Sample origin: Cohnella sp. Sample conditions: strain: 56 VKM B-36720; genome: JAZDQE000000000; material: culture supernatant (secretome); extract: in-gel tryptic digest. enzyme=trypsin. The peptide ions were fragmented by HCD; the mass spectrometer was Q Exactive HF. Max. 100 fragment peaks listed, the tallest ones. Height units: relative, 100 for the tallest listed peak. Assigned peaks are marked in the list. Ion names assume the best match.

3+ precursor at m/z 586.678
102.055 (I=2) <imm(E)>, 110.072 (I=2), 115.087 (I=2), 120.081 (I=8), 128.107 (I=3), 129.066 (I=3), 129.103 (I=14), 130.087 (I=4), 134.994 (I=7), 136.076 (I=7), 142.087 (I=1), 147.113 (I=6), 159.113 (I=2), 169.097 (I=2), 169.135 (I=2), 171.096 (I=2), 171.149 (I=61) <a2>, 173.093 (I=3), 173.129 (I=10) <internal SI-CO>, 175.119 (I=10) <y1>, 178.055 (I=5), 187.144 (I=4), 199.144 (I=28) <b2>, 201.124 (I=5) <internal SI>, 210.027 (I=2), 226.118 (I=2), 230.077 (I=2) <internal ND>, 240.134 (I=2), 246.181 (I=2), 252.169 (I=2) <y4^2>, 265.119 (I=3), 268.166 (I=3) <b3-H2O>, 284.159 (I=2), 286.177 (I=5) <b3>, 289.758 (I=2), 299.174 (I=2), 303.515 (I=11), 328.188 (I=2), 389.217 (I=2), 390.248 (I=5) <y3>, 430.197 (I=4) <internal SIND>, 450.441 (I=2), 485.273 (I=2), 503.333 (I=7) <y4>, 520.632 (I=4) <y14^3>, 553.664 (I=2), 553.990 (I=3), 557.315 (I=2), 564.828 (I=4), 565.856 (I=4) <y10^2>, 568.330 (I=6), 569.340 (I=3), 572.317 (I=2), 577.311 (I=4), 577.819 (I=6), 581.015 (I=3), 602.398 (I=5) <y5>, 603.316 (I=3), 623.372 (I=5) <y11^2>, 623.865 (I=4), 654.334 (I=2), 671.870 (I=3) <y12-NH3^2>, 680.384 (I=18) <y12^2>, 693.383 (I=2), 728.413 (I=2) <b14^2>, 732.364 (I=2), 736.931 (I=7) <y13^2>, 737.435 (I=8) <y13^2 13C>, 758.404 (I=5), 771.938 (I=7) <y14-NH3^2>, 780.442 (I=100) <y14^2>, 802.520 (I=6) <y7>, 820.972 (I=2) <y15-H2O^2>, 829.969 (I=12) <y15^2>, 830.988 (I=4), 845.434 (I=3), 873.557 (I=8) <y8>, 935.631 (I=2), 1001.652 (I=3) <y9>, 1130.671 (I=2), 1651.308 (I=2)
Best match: VVSINDEKASLVLSKR
Probability correct: 99%
Also possible: none
Modifications: none; Formula: C76H136N22O25; Monoisotopic mass: 1757.0047 Da; Explained intensity: 66%; Backbone bonds with an ion: 14 of 15